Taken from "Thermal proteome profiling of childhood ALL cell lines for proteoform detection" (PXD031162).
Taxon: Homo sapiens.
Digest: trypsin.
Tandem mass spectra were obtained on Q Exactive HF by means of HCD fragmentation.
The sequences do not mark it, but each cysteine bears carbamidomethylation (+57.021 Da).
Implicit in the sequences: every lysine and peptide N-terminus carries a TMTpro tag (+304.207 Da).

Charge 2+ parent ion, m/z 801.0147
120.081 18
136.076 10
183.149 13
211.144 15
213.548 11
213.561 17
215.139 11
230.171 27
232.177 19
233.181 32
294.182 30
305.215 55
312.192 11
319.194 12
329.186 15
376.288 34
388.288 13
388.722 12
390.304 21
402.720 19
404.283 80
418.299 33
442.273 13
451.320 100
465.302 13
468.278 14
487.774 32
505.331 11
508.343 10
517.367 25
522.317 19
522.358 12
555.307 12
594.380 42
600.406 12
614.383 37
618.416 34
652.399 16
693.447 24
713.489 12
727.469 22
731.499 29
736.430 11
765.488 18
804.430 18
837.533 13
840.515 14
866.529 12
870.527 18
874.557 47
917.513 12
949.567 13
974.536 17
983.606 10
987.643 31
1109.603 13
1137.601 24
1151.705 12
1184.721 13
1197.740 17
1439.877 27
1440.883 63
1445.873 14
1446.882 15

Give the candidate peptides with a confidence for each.
* VLTLE(me)LYK - probable, 90%

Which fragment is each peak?
451.320 = y1 | 614.383 = y2 | 727.469 = y3 | 870.527 = y4 | 983.606 = y5 | 1197.740 = y7 | 404.283 = b1 | 517.367 = b2 | 618.416 = b3 | 731.499 = b4 | 874.557 = b5 | 987.643 = b6 | 600.406 = b3-H2O | 713.489 = b4-H2O | 376.288 = a1 | 136.076 = Imm-Y | 305.215 = tag ion

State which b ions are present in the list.
b1, b2, b3, b4, b5 and b6.

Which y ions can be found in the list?
y1, y2, y3, y4, y5 and y7.

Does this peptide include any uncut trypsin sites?
No.

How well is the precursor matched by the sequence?
Referenced to the computed m/z of 801.0121, the error is +3.2 ppm.